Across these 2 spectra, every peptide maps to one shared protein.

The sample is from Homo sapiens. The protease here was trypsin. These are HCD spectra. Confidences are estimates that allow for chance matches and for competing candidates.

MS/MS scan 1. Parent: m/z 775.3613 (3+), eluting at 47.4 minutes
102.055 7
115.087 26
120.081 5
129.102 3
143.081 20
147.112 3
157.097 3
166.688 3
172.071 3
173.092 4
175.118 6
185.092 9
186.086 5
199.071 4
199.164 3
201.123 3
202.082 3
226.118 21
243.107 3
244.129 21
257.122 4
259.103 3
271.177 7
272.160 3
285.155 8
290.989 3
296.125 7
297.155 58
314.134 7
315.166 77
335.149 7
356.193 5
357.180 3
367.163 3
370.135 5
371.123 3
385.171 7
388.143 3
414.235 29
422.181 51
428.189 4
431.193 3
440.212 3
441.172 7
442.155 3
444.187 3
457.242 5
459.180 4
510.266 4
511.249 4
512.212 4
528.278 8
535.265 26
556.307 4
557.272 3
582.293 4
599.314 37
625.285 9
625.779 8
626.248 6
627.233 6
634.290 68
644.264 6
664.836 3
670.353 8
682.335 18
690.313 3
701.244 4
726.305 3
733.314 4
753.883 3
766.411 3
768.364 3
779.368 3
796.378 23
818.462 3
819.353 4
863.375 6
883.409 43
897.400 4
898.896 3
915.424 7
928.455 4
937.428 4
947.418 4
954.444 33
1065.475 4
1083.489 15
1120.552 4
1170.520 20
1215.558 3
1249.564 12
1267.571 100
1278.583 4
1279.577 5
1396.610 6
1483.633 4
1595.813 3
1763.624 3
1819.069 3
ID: [Carbamyl]-VTAVNAAGNSEPSEASNFISC[Carbamidomethyl]R (confidence 99%)
Fragment ions: y11 = 1267.571; b3 = 315.166; y11(2+) = 634.290; b3-H2O = 297.155; y3 = 422.181; y7 = 883.409; b6 = 599.314; y8 = 954.444; b4 = 414.235; y4 = 535.265; a1 = 115.087; y6 = 796.378; b2 = 244.129; b2-H2O = 226.118; b1 = 143.081; y10 = 1170.520; y5 = 682.335; y9 = 1083.489; y11-H2O = 1249.564; PS internal = 185.092; y11-H2O(2+) = 625.285; b5 = 528.278; y11-NH3(2+) = 625.779; AVN internal = 285.155; b7 = 670.353; y2 = 335.149; SEP-H2O internal = 296.125; PSEA internal = 385.171; SEP internal = 314.134; imm(E) = 102.055; y12 = 1396.610; y1 = 175.118; y16(2+) = 863.375; NA internal = 186.086; AVNA internal = 356.193; imm(F) = 120.081; b10 = 928.455; b5-NH3 = 511.249; TA internal = 173.092; NAA internal = 257.122; y15-NH3(2+) = 819.353; b6-NH3 = 582.293; y9-H2O = 1065.475; b5-H2O = 510.266; IS internal = 201.123; TAV internal = 272.160; GNSE internal = 388.143; NS internal = 202.082; PS-CO internal = 157.097; GNS internal = 259.103; y17(2+) = 898.896; AGN internal = 243.107; GN internal = 172.071

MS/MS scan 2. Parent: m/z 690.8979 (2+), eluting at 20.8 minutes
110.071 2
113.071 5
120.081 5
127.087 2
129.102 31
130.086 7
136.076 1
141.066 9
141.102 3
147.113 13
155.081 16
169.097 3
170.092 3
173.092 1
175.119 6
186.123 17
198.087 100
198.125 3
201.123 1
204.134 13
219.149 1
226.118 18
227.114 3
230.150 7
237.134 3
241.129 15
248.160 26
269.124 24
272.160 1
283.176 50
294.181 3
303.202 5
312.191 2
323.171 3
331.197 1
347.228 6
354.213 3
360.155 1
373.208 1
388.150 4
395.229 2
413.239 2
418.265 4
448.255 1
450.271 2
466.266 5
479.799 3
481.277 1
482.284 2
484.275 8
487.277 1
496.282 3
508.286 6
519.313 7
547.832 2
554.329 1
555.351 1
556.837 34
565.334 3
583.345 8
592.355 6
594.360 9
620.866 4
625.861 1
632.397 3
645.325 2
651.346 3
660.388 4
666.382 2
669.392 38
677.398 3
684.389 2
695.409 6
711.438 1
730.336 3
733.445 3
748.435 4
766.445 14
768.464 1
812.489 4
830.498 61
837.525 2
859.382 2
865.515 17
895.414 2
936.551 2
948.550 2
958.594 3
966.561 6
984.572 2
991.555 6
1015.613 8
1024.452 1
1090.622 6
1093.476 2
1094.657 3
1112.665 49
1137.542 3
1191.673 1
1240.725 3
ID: [Carbamyl]-PGAPGKPTITAVTK (confidence 99%)
Fragment ions: b2 = 198.087; y8 = 830.498; PGK internal = 283.176; y11 = 1112.665; y11(2+) = 556.837; y1-H2O = 129.102; y2 = 248.160; b3 = 269.124; GAP internal = 226.118; GK internal = 186.123; PG internal = 155.081; a3 = 241.129; y1 = 147.113; b1 = 141.066; PGKPTI internal = 594.360; y10 = 1015.613; y12-H2O(2+) = 583.345; PTITA internal = 484.275; y5 = 519.313; y1-NH3 = 130.086; y2-H2O = 230.150; y12(2+) = 592.355; y3 = 347.228; a1 = 113.071; y4 = 418.265; y8-H2O = 812.489; y13(2+) = 620.866; PTI-H2O internal = 294.181; APGK internal = 354.213; y9(2+) = 479.799; y13 = 1240.725; y9 = 958.594; y11-H2O = 1094.657; a2 = 170.092; AP internal = 169.097; AP-CO internal = 141.102; y7 = 733.445; y6 = 632.397; PTI internal = 312.191; PTIT internal = 413.239; PG-CO internal = 127.087; y11-H2O(2+) = 547.832; PGKPT internal = 481.277; TAVT internal = 373.208; TA internal = 173.092; VT internal = 201.123; TAV internal = 272.160

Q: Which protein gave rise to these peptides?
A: Titin (TTN, Q8WZ42).